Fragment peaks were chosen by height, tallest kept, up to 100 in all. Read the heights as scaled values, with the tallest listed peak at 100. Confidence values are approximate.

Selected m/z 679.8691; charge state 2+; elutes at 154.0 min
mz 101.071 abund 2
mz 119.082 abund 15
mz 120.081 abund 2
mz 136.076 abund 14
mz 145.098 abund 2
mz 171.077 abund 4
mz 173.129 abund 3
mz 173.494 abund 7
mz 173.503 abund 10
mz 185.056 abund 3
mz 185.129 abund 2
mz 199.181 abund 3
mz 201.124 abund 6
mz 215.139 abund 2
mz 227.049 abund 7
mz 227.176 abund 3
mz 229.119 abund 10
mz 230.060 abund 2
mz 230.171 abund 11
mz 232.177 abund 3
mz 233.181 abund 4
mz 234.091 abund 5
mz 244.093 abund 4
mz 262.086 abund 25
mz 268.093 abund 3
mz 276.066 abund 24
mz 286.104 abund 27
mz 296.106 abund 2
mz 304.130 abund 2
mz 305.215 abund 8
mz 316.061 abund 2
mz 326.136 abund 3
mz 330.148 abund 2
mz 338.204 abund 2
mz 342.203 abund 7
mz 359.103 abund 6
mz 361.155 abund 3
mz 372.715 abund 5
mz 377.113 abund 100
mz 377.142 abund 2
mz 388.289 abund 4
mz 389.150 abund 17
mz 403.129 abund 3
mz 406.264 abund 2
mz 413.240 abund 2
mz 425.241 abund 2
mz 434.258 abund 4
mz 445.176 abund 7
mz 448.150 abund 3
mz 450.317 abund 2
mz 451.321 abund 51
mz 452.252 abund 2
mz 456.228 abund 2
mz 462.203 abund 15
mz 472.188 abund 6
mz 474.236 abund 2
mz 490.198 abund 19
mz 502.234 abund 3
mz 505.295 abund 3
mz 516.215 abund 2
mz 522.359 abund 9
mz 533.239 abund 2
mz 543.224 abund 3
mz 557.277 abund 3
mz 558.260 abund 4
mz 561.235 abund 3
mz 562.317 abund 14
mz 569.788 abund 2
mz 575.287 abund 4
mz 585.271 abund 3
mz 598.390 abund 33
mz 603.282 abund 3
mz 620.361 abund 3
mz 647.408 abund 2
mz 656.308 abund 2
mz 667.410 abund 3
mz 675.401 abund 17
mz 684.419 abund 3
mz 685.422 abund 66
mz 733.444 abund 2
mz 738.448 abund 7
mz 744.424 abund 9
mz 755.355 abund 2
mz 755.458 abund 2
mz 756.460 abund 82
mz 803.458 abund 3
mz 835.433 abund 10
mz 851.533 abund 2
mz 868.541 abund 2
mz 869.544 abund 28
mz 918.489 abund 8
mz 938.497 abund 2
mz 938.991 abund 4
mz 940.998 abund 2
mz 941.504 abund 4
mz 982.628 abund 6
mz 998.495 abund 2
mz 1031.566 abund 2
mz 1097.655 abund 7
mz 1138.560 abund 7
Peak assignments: 451.321 y1, 598.390 y2, 685.422 y3, 756.460 y4, 869.544 y5, 982.628 y6, 1097.655 y7, 262.086 b2, 377.113 b3, 490.198 b4, 603.282 b5, 667.410 y3-H2O, 738.448 y4-H2O, 851.533 y5-H2O, 359.103 b3-H2O, 472.188 b4-H2O, 585.271 b5-H2O, 656.308 b6-H2O, 234.091 a2, 462.203 a4, 575.287 a5, 185.129 int(LA), 199.181 int(LL-CO), 201.124 int(DL-CO), 227.176 int(LL), 229.119 int(DL), 276.066 int(C(cam)D), 342.203 int(DLL), 389.150 int(C(cam)DL), 413.240 int(DLLA), 502.234 int(C(cam)DLL), 120.081 imm. F, 305.215 cleaved tag
Candidates:
1) TC(cam)DLLASFK(tmtpro) (confidence 99%)
Modifications: carbamidomethylation on C2 and a TMTpro tag on K9
Error: +0.0 ppm
Cleavages seen: 7 of 8
Order not fixed by the main ion series: T1-C2

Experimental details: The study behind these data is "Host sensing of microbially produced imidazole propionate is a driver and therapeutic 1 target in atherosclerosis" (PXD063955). Species: Mus musculus. Cells lysed in 2% SDS/TCEP buffer with protease and phosphatase inhibitors, boiled, clarified; protein digested and analysed by LC-MS/MS on an Orbitrap Fusion, likely isobaric-labelled multiplexes with peptide fractions. Protein cleavage by trypsin. Mass spectrometer Orbitrap Fusion, fragmentation HCD.